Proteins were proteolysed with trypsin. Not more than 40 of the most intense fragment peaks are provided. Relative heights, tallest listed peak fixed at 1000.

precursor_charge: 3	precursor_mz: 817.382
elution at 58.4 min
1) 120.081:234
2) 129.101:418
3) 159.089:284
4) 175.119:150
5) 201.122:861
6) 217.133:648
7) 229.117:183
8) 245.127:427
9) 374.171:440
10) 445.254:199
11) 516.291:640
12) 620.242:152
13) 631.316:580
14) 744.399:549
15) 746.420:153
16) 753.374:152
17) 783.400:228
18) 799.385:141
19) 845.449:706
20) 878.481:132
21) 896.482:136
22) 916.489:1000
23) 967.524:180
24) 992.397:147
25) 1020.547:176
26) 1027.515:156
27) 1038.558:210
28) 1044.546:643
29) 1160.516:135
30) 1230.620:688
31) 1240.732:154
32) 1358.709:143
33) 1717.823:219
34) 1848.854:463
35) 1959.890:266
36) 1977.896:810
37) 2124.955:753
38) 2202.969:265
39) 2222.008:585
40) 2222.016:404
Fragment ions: 120.081 (Imm-F) | 159.089 (Imm-W) | 175.119 (y1) | 201.122 (a2) | 217.133 (int PF-CO) | 229.117 (b2) | 245.127 (int PF) | 374.171 (int PFE) | 445.254 (y4) | 516.291 (y5) | 620.242 (int PFEMD) | 631.316 (y6) | 744.399 (y7) | 845.449 (y8) | 916.489 (y9) | 1027.515 (y10-NH3) | 1044.546 (y10) | 1230.620 (y11) | 1358.709 (y12) | 1717.823 (y15) | 1848.854 (y16) | 1959.890 (y17-H2O) | 1977.896 (y17) | 2124.955 (y18) | 2222.016 (y19)
Ranking:
- DLPFEMDDEKWQATLDAGVNR [0.99]
Theoretical neutral mass: 2449.1220 Da
Explained intensity: 78%
Backbone bonds with an ion: 15 of 20
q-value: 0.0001
Residues whose order the peaks leave open: D1-L2, D7-E9, G18-N20